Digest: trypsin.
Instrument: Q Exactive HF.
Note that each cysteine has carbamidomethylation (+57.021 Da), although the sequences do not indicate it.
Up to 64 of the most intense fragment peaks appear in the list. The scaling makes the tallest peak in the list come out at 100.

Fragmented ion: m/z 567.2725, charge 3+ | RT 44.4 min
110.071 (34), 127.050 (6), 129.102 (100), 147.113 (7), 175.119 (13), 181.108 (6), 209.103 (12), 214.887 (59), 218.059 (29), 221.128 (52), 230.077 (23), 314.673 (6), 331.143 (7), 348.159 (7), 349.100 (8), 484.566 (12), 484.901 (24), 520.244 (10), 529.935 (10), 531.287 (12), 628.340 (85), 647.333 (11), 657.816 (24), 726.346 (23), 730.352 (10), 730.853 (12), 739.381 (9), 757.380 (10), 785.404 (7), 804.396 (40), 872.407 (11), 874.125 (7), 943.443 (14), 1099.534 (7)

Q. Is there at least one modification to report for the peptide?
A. No.

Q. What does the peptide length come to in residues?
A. 15 residues in total.

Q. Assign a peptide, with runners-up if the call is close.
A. TFHAGDKADEPNLER
Estimated confidence: almost certain

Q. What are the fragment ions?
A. 628.340 [y5+], 221.128 [a2+], 110.071 [imm H], 657.816 [y12++], 726.346 [y13++], 175.119 [y1+], 484.566 [y13+++], 209.103 [int HA], 531.287 [y4+], 872.407 [y7+], 757.380 [y6+], 181.108 [int HA-CO], 314.673 [y5++]